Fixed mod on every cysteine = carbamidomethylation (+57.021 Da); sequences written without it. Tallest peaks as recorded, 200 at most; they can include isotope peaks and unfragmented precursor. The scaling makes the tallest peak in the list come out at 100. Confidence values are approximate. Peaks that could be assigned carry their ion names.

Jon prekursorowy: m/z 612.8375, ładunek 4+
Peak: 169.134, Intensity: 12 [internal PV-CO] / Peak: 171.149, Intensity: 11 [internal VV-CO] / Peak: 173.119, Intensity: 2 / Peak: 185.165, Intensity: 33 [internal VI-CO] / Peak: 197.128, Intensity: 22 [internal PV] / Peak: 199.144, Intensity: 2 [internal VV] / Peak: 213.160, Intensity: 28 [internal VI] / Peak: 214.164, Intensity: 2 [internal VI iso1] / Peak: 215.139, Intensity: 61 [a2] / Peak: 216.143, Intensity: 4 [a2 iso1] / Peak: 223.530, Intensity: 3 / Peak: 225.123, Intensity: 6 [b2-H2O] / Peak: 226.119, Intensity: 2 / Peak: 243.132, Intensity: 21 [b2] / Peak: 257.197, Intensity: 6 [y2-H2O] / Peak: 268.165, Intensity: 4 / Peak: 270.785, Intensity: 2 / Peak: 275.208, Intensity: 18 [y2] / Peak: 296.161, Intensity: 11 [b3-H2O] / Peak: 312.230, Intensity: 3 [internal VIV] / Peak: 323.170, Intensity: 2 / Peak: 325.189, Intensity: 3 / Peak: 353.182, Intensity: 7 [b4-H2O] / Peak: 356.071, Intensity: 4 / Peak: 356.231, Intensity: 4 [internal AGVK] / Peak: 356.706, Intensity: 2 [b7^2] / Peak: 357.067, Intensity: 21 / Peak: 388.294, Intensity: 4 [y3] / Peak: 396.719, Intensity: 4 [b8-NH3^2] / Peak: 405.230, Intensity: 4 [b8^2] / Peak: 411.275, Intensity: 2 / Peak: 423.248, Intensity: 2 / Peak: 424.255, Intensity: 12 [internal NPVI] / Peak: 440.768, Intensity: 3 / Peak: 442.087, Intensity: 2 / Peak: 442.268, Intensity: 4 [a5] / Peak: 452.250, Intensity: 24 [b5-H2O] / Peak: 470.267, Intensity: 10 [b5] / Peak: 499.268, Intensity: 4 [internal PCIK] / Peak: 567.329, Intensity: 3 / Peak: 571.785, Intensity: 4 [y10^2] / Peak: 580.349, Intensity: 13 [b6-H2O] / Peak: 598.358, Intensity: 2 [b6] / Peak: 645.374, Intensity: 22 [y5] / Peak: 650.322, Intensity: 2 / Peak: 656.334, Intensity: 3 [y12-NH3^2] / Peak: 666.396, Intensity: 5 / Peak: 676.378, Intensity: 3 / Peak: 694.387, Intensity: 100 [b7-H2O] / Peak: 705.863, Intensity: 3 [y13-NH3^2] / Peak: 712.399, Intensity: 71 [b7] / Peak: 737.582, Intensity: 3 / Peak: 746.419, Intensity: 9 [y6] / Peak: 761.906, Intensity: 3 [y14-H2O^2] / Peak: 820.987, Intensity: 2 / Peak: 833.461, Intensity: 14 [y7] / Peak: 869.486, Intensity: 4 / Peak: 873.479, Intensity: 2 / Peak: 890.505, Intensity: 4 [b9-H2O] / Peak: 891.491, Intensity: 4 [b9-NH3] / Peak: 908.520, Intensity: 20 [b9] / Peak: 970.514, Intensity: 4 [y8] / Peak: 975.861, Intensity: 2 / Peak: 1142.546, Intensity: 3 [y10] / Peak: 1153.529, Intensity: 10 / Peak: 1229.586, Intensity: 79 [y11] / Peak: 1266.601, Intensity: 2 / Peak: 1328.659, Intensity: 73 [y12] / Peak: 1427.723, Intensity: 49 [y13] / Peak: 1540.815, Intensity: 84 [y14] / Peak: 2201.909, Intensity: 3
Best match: ELAGVKNPVIVVSGDHSTPCIKK - confident
Formula: C107H182N30O33S
Monoisotopic mass: 2447.3206 Da
Precursor mass error: +0.1 ppm
Share of listed intensity explained: 90%
Bonds covered: 16 of 22
Protein: 2,3-bisphosphoglycerate-independent phosphoglycerate mutase (apgM, A0A060HI05)
Position in protein: 359-381
Precursor neutral mass: 2447.321 Da

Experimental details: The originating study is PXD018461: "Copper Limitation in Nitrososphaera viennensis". The sample was prepared from Nitrososphaera viennensis EN76. The sample: strain: EN76; material: cells; treatment: copper limitation (TETA chelator); time: 13 days; extract: TRIzol protein extract. The proteins had been digested by trypsin. Instrument for these spectra: Q Exactive Plus. The software merged each recognised isotope cluster into one peak at charge 1.